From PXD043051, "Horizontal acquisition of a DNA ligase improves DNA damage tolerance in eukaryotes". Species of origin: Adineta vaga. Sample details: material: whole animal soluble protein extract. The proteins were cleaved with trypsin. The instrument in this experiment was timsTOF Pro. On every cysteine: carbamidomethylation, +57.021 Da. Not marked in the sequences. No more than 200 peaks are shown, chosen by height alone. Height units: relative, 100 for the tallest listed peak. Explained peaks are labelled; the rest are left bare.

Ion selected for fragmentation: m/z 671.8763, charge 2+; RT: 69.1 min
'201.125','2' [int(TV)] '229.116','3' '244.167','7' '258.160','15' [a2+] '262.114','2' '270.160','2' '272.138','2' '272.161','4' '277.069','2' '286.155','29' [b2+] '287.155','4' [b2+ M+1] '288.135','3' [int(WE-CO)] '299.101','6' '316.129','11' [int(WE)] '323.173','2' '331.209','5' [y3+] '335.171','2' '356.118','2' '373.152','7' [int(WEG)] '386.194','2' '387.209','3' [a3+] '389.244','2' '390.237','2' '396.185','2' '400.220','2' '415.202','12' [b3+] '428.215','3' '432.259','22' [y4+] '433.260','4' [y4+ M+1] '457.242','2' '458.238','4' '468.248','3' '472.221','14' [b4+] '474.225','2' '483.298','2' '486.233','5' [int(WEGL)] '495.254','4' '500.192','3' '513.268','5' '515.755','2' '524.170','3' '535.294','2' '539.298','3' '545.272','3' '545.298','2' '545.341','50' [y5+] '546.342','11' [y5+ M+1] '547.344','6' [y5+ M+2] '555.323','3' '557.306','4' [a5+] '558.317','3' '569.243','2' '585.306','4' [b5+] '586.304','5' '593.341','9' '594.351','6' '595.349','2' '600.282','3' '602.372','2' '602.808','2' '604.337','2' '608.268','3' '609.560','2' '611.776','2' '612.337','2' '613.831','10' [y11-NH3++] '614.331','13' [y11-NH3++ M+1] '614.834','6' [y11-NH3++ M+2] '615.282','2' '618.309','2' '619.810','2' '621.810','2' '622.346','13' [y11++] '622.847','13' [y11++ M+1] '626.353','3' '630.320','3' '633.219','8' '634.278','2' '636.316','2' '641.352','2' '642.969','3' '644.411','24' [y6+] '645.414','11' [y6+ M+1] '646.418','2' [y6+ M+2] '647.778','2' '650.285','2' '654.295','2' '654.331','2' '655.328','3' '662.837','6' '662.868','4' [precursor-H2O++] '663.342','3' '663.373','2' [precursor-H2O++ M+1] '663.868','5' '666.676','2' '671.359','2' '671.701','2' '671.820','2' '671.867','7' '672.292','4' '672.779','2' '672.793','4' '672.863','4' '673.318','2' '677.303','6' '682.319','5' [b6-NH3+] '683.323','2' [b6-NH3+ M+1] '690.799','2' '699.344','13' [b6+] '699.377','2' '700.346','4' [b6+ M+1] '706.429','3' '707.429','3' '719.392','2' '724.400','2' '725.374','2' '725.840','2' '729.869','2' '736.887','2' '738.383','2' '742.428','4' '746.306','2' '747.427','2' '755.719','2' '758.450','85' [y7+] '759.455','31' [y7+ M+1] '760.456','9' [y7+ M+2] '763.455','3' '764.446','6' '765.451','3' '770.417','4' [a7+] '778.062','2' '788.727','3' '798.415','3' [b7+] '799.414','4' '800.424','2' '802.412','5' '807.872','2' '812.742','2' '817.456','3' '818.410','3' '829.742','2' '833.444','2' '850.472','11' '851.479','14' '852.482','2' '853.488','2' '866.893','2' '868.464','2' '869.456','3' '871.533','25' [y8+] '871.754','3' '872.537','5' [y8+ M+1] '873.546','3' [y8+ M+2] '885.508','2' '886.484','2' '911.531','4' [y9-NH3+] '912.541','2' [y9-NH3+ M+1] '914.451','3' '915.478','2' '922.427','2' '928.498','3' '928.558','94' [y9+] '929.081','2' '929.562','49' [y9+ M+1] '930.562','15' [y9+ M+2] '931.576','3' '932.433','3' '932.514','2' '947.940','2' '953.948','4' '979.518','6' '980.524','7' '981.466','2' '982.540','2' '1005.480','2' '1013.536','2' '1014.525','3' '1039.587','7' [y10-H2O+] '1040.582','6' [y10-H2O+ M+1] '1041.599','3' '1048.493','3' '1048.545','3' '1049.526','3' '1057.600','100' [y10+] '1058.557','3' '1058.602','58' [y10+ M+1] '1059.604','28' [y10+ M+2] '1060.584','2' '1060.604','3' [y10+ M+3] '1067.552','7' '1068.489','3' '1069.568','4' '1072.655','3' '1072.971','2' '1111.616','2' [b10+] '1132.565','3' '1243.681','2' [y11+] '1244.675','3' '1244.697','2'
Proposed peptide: VWEGLNVITVGR 0.99
Formula: C61H99N17O17 | Monoisotopic mass: 1341.7405 Da | Mass error: -1.8 ppm | Explained intensity: 66% | Backbone bonds with an ion: 10 of 11 | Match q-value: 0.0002